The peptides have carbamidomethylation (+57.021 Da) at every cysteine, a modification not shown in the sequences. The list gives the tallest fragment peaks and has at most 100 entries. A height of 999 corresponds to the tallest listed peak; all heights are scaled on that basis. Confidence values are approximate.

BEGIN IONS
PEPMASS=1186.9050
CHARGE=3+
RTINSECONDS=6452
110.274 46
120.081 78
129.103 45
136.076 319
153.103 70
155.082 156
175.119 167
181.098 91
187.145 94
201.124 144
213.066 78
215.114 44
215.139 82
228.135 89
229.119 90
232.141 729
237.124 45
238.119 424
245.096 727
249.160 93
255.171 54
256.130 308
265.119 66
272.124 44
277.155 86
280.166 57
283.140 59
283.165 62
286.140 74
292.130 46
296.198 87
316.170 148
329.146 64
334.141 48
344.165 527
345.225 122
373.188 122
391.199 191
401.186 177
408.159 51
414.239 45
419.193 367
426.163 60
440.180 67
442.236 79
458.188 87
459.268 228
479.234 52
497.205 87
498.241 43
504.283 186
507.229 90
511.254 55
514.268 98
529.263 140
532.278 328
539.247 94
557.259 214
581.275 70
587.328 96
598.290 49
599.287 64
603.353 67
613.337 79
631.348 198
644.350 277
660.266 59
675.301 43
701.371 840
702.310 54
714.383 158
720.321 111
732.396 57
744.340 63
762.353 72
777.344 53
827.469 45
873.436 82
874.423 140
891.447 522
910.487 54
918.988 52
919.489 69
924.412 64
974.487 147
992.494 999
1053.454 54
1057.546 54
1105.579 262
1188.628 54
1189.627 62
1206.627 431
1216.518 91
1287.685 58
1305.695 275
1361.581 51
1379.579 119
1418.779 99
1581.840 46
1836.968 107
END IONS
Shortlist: {"DLGDGVYGFEYYPM[Oxidation]VPGTYIVTITW[Trp->Kynurenin]GGQNIGR": "90%"}
Mods: oxidation on M14 and oxidation to kynurenine on W25; Formula: C163H236N38O50S; Precursor mass error: +3.3 ppm; Bonds covered: 25 of 31; From protein: Filamin-A (FLNA, P21333); Taxon: Homo sapiens; Measured neutral mass: 3557.693 Da
Identified fragments: imm F (120.08), imm Y (136.08), internal PG (155.08), y(1) (175.12), internal TI-CO (187.15), a(2) (201.12), y(2)-NH3 (215.11), internal TI (215.14), internal NI (228.14), b(2) (229.12), y(2) (232.14), internal TY-CO (237.12), internal PGT-H2O (238.12), internal PM[Oxidation] (245.10), internal YI-CO (249.16), internal PGT (256.13), internal TY (265.12), internal DGV (272.12), internal YI (277.16), b(3) (286.14), internal TW[Trp->Kynurenin] (292.13), internal GDGV (329.15), internal GFE (334.14), internal PM[Oxidation]V (344.17), y(3) (345.23), internal M[Oxidation]VPG (401.19), internal YPM[Oxidation] (408.16), internal PGTY (419.19), b(5)-H2O (440.18), b(5) (458.19), y(4) (459.27), internal YGFE (497.21), internal PM[Oxidation]VPG (498.24), internal YPM[Oxidation]V (507.23), a(6) (529.26), internal PGTYI (532.28), b(6)-H2O (539.25), b(6) (557.26), y(5) (587.33), internal PM[Oxidation]VPGT (599.29), internal PGTYIV (631.35), y(6) (644.35), y(7) (701.37), b(7)-H2O (702.31), b(7) (720.32), b(8) (777.34), y(8)-NH3 (874.42), y(8) (891.45), y(17)^2 (918.99), y(17)^2 iso1 (919.49), b(9) (924.41), y(9)-H2O (974.49), y(9) (992.49), b(10) (1053.45), y(10) (1105.58), y(11) (1206.63), b(11) (1216.52), y(12)-H2O (1287.69), y(12) (1305.70), b(12)-H2O (1361.58), b(12) (1379.58), y(13) (1418.78), y(14) (1581.84), y(17) (1836.97)

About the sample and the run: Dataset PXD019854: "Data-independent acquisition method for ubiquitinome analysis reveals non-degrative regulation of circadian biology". This one is from Homo sapiens. Conditions of this sample: strain: U2OS; material: cells; treatment: MG132 (proteasome inhibitor); dose: 10 µM; time: 4 h; medium: DMEM with 10% fetal bovine serum; extract: diGly (K-ε-GG) antibody enrichment; fraction: pool P1. Protease: trypsin. Spectra were acquired by HCD fragmentation; the instrument was Q Exactive.